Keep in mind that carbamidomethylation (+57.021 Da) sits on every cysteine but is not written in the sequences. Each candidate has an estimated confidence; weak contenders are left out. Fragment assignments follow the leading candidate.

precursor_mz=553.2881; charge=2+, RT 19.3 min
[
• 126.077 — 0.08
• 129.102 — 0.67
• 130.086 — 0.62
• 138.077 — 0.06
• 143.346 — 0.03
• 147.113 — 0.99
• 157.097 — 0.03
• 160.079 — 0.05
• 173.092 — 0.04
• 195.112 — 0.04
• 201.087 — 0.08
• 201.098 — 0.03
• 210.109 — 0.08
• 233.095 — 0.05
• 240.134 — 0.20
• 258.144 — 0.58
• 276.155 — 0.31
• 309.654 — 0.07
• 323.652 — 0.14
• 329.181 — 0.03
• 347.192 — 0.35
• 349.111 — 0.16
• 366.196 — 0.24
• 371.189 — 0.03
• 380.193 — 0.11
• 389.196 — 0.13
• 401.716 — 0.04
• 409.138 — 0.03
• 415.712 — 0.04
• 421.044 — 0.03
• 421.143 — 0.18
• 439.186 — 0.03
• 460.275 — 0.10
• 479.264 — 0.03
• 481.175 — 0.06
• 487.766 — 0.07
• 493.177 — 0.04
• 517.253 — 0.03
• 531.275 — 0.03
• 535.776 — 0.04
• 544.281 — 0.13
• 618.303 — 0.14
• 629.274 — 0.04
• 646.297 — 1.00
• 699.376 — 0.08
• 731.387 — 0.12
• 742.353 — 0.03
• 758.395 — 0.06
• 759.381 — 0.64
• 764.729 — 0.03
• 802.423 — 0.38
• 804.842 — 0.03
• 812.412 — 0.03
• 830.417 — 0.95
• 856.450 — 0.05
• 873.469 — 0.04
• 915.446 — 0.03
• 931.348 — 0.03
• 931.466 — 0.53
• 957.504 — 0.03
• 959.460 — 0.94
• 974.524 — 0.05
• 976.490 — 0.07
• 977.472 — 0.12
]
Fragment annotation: y1-H2O = 129.102; y1-NH3 = 130.086; y1 = 147.113; internal AE-CO = 173.092; internal AE = 201.087; b2 = 233.095; y2-H2O = 258.144; y2 = 276.155; b5++ = 323.652; y3-H2O = 329.181; y3 = 347.192; b3-H2O = 371.189; b6++ = 380.193; b3 = 389.196; b7++ = 415.712; y4 = 460.275; y8++ = 487.766; b4 = 517.253; prec-H2O++ = 544.281; a5 = 618.303; b5-NH3 = 629.274; b5 = 646.297; a6 = 731.387; b6-NH3 = 742.353; b6 = 759.381; a7 = 802.423; b7-H2O = 812.412; b7 = 830.417; y7-NH3 = 856.450; y7 = 873.469; a8 = 931.466; y8-NH3 = 957.504; b8 = 959.460; y8 = 974.524
Putative peptide: MTRQEIAEK (0.99)
Molecular formula: C45H80N14O16S; Error: +1.7 ppm; Observed mass: 1104.562 Da; Order not shown by the fragments: none

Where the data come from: Protease used: trypsin. Data were collected with HCD fragmentation on Orbitrap Exploris 480.